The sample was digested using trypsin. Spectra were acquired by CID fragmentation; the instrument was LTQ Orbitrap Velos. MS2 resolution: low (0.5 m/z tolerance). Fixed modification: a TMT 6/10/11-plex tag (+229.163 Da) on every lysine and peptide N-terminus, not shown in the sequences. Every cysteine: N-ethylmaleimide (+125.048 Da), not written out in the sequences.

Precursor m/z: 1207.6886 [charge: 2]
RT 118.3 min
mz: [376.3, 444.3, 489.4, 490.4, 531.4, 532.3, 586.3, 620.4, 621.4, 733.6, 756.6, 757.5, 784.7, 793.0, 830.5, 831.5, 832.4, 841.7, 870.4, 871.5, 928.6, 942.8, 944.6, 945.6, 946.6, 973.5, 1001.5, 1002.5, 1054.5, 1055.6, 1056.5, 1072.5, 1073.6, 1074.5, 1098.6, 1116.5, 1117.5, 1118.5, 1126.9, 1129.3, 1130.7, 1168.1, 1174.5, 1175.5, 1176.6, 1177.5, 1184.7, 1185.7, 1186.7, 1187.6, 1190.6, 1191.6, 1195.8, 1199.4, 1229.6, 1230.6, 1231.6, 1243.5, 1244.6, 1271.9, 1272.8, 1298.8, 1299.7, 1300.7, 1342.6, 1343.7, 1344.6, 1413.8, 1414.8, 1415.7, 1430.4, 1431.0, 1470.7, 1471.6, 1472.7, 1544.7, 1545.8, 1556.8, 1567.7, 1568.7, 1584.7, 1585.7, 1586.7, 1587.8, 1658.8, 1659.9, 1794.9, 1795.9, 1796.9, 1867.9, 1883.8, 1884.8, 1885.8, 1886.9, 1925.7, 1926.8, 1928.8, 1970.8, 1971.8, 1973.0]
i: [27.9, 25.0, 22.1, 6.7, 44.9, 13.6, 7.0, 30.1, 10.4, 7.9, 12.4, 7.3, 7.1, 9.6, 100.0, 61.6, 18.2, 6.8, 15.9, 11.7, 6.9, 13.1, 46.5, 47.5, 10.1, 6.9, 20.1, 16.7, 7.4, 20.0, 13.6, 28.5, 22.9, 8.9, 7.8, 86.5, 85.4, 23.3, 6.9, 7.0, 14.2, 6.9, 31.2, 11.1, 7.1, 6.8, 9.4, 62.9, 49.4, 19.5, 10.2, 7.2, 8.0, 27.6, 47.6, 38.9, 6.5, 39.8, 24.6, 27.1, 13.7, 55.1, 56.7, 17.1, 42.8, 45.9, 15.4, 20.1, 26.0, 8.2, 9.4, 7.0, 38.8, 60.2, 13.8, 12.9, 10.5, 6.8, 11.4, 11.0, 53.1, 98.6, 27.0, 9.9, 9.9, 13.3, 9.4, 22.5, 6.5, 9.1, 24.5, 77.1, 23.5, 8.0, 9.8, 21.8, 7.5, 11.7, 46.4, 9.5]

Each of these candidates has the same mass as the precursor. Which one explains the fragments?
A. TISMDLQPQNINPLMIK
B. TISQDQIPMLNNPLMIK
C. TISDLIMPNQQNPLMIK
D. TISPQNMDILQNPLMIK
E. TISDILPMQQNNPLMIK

D = TISPQNMDILQNPLMIK. Ion matches (b and y): 18 for A, 18 for B, 17 for C, 27 for D and 16 for E.

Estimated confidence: high
Labelled peaks: y1 (376.3), y2 (489.4), y3 (620.4), y4 (733.6), y5 (830.5), y6 (944.6), y7 (1072.5), y8 (1185.7), y9 (1298.8), y10 (1413.8), y11 (1544.7), y12 (1658.8), y14 (1883.8), b2 (444.3), b3 (531.4), b6 (870.4), b7 (1001.5), b8 (1116.5), b9 (1229.6), b10 (1342.6), b11 (1470.7), b12 (1584.7), b14 (1794.9), y7-H2O (1054.5), y7-NH3 (1055.6), b8-H2O (1098.6), b12-NH3 (1567.7), a7 (973.5), a12 (1556.8), y2 M+1 (490.4), b3 M+1 (532.3), y3 M+1 (621.4), y5 M+1 (831.5), y7-NH3 M+1 (1056.5), y7 M+1 (1073.6), y8 M+1 (1186.7), b9 M+1 (1230.6), y11 M+1 (1545.8), b12-NH3 M+1 (1568.7)